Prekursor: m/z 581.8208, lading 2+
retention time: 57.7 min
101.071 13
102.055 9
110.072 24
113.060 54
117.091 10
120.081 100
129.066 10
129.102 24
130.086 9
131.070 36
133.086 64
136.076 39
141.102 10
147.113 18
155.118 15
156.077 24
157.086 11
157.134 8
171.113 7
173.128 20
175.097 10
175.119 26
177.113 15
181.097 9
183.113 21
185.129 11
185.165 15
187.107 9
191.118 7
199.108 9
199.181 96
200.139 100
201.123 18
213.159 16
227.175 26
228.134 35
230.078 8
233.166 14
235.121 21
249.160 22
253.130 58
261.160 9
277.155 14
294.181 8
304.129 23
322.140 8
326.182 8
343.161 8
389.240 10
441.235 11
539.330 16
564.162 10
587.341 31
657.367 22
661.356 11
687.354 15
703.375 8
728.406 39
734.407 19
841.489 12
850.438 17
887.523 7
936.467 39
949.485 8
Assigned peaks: y1 (147.113), y3 (389.240), y5 (587.341), y6 (734.407), y8 (936.467), b2 (227.175), y1-H2O (129.102), y1-NH3 (130.086), a2 (199.181), internal PTIE (441.235), imm(E) (102.055), imm(F) (120.081)
Top candidate: LLSDFPTIEK (confidence 99%)
Chemical formula: C54H87N11O17
Monoisotopic mass: 1161.6281 Da
Precursor mass error: -0.9 ppm
Intensity explained: 28%
Backbone bonds with an ion: 5 of 9
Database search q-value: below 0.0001
Order taken from the database: S3-D4, P6-T7, I8-E9

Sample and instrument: The sample is from Drosophila melanogaster. Digestion protease: trypsin. Acquisition details: instrument Q Exactive, fragmentation HCD.